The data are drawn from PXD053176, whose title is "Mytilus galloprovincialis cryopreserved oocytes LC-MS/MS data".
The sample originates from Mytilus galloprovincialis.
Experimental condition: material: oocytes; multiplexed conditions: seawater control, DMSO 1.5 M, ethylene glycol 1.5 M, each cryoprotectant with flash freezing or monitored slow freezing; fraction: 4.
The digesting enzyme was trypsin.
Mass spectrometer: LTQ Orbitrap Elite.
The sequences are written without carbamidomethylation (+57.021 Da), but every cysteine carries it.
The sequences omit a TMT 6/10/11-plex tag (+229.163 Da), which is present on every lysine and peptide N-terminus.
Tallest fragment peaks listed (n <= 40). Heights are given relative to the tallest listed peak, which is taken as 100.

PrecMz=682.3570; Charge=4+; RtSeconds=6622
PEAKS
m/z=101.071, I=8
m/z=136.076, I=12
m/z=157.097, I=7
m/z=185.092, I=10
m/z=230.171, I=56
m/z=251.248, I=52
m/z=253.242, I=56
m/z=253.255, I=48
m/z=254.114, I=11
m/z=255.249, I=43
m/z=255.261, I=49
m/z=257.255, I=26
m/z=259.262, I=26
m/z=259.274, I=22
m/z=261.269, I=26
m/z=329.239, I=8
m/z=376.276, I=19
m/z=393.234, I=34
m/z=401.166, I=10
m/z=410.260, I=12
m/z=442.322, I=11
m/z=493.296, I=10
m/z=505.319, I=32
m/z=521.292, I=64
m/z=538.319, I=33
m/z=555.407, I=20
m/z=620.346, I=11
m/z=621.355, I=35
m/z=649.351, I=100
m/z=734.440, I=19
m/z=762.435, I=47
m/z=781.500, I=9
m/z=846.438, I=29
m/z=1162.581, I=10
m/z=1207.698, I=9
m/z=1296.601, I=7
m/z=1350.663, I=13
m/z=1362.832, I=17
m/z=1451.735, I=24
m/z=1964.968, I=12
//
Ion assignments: 101.071 (immonium Q); 136.076 (immonium Y); 157.097 (internal-PS-CO); 185.092 (internal-PS); 230.171 (intact tag); 376.276 (y1); 393.234 (b1); 401.166 (internal-PSSE); 493.296 (a2); 505.319 (y2); 521.292 (b2); 620.346 (y3); 621.355 (a3); 649.351 (b3); 734.440 (a4); 762.435 (b4); 846.438 (y5); 1451.735 (y10); 1964.968 (y15)
Proposed sequence: YQQLPSSEITFSNRPEN[+0.9840]EK
Certainty: firm
PTMs: deamidation on N17
Monoisotopic mass: 2725.3965 Da
Explained intensity: 51%
Cleavages seen: 9 of 18